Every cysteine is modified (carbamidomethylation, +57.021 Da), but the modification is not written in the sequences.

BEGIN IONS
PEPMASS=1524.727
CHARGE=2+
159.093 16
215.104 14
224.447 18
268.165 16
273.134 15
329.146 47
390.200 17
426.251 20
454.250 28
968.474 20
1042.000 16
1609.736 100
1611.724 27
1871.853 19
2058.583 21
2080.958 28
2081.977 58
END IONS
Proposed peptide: DVNWPLGWPIGGFPGPQGPYYCSIGADK
Match probability: 60%
Neutral mass: 3047.439 Da
Assignments: {"390.20": "y4", "1609.74": "y15", "2080.96": "y20", "215.10": "b2 +DV", "329.15": "b3 +N", "968.47": "b8", "268.17": "PLG internal", "454.25": "WPLG internal", "159.09": "Imm-W", "2081.98": "y20 M+1"}

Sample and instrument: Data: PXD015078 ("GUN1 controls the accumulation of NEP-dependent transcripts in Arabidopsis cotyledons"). Sample source (organism): Arabidopsis thaliana. Sample conditions: strain: Col-0; genotype: wild type; material: seedlings (cotyledons); treatment: lincomycin; time: 6 days after sowing; extract: soluble protein fraction. Cleaved with trypsin. Instrument | Q Exactive.